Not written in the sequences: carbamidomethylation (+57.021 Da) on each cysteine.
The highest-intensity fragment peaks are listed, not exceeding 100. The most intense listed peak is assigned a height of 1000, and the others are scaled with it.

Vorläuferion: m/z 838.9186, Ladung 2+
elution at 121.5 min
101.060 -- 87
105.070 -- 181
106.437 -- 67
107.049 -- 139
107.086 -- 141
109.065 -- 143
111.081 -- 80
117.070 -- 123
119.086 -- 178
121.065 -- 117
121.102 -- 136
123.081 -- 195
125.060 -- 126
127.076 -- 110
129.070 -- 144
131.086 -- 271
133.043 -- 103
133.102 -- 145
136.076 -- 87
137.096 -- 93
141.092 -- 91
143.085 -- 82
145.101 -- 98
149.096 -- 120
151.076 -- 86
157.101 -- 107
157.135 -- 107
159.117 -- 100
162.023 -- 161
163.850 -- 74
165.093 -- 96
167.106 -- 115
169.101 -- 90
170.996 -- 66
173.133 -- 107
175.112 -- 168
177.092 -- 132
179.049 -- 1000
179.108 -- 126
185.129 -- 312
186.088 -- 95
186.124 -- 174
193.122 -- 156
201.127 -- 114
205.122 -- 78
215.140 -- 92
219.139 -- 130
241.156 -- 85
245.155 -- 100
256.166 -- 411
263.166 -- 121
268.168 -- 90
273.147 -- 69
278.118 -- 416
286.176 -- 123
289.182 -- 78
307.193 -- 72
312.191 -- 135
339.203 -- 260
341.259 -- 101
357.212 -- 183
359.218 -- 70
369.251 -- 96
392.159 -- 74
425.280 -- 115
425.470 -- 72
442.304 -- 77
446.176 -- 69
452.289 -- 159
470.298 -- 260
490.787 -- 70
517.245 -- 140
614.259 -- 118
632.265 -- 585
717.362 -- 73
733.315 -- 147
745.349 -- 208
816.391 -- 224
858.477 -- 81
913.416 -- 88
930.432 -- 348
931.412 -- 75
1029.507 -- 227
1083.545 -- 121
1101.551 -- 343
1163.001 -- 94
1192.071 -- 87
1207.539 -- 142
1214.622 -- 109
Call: LAALTPGFSGADIANVC
Probability correct: 99%
Modifications: only the fixed ones | Chemical formula: C73H117N19O24S | Precursor error: -0.8 ppm | Share of listed intensity explained: 32% | Bonds covered: 9 of 16 | Taxon: Saccharomyces cerevisiae | Measured neutral mass: 1675.823 Da
Peak identities: y1 179.05; y2 278.12; b3 256.17; b12 1101.55; b2 185.13; b5 470.30; internal-AALT 357.21; b5-H2O 452.29; y12 1207.54; internal-LTP 312.19; internal-ALT 286.18; b12-H2O 1083.55; a2 157.14; C(cam) immonium 133.04; b4 369.25; internal-ALT-H2O 268.17; b9 858.48; a5 442.30; y3 392.16; y4-NH3 446.18

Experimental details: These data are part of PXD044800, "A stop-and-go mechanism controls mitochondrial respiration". Sample organism: Saccharomyces cerevisiae. The digesting enzyme was trypsin. Instrument for these spectra: Orbitrap Exploris 480.